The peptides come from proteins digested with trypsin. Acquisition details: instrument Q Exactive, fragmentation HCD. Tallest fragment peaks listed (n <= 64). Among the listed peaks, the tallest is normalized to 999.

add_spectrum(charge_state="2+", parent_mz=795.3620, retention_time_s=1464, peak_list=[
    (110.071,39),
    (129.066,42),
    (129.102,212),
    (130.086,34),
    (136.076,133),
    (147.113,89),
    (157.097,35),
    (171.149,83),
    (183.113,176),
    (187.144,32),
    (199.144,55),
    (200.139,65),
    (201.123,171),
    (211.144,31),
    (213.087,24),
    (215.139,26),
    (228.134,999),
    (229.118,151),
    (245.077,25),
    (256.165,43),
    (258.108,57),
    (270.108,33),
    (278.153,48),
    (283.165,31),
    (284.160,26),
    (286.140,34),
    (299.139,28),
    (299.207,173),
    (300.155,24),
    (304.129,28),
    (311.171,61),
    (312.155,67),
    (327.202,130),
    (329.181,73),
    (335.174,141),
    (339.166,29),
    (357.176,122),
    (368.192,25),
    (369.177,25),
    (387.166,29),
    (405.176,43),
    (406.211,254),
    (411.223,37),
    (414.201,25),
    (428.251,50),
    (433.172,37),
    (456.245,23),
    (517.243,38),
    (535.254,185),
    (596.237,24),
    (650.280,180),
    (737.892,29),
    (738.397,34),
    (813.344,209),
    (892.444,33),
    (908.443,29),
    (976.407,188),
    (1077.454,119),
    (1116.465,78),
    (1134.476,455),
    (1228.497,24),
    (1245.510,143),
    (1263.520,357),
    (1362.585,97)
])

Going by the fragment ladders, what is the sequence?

With a charge of 2+, the precursor at m/z 795.3620 amounts to 1588.709 Da as a neutral molecule.

The y ions, taken from the C-terminus, build up from water plus a proton (19.018):
y1 147.113: +128.095 = K
y2 278.153: +131.040 = M
y3 335.174: +57.021 = G
y4 406.211: +71.037 = A
y5 535.254: +129.043 = E
y6 650.280: +115.026 = D
y7 813.344: +163.064 = Y
y8 976.407: +163.063 = Y
y9 1077.454: +101.047 = T
y10 1134.476: +57.022 = G
y11 1263.520: +129.044 = E
y12 1362.585: +99.065 = V
Intact peptide (MH+) less the final y ion: 227.13 = a gap that may be A + R, or L/I + N, or Q + V (this step gives no order)

b series, N-terminal end first, starting from the mass of a proton (1.007):
b 129.066: +128.059 = a gap that may be Q, or A + G (this step gives no order)
b 228.134: +99.068 = V
b 327.202: +99.068 = V
b 456.245: +129.043 = E

Combined: <128.059>VVEGTYYDEAGMK. These steps give only the mass of each gap.

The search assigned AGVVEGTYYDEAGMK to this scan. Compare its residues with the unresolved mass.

128.059: AG, 128.059 by calculation
The whole peptide comes to 1588.708 Da, against 1588.709 measured.

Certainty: confident
Peak annotations:
b3	228.13
y10	1134.48
y11	1263.52
y4	406.21
y1-H2O	129.10
y7	813.34
y8	976.41
y5	535.25
y6	650.28
a4	299.21
int. VE-CO	201.12
int. VE	229.12
y11-H2O	1245.51
y3	335.17
immonium Y	136.08
b4	327.20
y9	1077.45
y12	1362.59
y1	147.11
int. VV-CO	171.15
y10-H2O	1116.47
a3	200.14
int. EAG	258.11
int. VV	199.14
a5	428.25
y2	278.15
int. GVV	256.17
b2	129.07
y5-H2O	517.24
int. GV	157.10
y1-NH3	130.09
int. VEG	286.14
int. DE	245.08
b5	456.25